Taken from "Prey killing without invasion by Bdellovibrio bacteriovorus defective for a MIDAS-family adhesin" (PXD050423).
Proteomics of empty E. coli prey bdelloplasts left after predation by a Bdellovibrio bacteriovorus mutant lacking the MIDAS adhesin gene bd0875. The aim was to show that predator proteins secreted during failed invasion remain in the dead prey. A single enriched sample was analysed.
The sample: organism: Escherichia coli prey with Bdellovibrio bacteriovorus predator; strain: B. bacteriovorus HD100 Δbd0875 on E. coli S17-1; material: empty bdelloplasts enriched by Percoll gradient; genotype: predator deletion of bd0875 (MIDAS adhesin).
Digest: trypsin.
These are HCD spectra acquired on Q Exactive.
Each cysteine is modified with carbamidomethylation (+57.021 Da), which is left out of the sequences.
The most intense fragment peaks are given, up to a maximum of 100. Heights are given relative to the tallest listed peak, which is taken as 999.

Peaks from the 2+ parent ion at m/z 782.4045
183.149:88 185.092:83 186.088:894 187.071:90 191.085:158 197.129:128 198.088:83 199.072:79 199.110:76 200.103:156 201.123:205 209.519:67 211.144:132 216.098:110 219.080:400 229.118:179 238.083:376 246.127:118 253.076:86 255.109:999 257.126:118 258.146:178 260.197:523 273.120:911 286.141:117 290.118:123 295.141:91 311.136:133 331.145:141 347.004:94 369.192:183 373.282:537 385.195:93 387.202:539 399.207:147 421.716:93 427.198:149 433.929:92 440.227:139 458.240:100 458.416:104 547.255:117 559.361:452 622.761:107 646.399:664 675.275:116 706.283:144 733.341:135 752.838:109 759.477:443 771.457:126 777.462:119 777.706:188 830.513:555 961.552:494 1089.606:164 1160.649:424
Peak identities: 260.20 = y2, 373.28 = y3, 559.36 = y4, 646.40 = y5, 759.48 = y6, 830.51 = y7, 961.55 = y8, 1089.61 = y9, 1160.65 = y10, 186.09 = b2, 273.12 = b3, 255.11 = b3-H2O, 191.09 = int(SM-CO), 198.09 = int(QS-H2O), 200.10 = int(AQ), 201.12 = int(LS), 216.10 = int(QS), 219.08 = int(SM), 290.12 = int(SMA), 331.15 = int(MAQ), 369.19 = int(LSW-H2O), 387.20 = int(LSW), 458.24 = int(ALSW)
Candidate peptides:
#1 GQSMAQMALSWLLK	99%
Modifications: none
Error: -0.3 ppm
Bonds covered: 11 of 13
Observed mass: 1562.794 Da